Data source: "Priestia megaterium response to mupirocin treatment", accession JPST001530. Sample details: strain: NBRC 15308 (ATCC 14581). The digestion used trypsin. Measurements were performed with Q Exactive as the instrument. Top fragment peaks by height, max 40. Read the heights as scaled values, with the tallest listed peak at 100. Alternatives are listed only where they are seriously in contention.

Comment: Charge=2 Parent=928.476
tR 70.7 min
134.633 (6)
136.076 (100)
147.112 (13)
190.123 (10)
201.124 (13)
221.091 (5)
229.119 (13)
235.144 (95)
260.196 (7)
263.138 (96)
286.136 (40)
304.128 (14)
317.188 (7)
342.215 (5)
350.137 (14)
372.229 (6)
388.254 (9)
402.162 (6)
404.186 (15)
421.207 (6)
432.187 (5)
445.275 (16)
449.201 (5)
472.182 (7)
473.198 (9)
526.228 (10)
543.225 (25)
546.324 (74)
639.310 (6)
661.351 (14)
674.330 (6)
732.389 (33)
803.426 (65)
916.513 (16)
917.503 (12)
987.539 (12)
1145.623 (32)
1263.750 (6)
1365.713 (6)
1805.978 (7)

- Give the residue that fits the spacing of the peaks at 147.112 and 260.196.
  Subtraction gives 113.084, which matches the residue mass of leucine or isoleucine (L/I) (113.084).

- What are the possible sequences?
  VYVEGYGTAIAADTGGAIK
ID confidence: 0.99

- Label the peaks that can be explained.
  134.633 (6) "none"
136.076 (100) "immonium Y"
147.112 (13) "y1+"
190.123 (10) "none"
201.124 (13) "int VE-CO"
221.091 (5) "int GY"
229.119 (13) "int VE"
235.144 (95) "a2+"
260.196 (7) "y2+"
263.138 (96) "b2+"
286.136 (40) "none"
304.128 (14) "none"
317.188 (7) "none"
342.215 (5) "none"
350.137 (14) "int EGY"
372.229 (6) "none"
388.254 (9) "y4+"
402.162 (6) "none"
404.186 (15) "none"
421.207 (6) "none"
432.187 (5) "none"
445.275 (16) "y5+"
449.201 (5) "int YVEG"
472.182 (7) "none"
473.198 (9) "none"
526.228 (10) "none"
543.225 (25) "none"
546.324 (74) "y6+"
639.310 (6) "none"
661.351 (14) "y7+"
674.330 (6) "none"
732.389 (33) "y8+"
803.426 (65) "y9+"
916.513 (16) "y10+"
917.503 (12) "none"
987.539 (12) "y11+"
1145.623 (32) "y13+"
1263.750 (6) "none"
1365.713 (6) "y15+"
1805.978 (7) "none"

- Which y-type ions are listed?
  y1, y2, y4, y5, y6, y7, y8, y9, y10, y11, y13 and y15.

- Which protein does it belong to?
  3D domain-containing protein (ShirakiTB12_27210, A0AAX6BKG4), residues 139 to 157; the same sequence is also encoded elsewhere (other genes: 3).

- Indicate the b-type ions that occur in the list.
  b2.

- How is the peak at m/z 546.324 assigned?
  The peak at m/z 546.324 comes from y6+, that is, the last 6 residues (TGGAIK), charge 1+.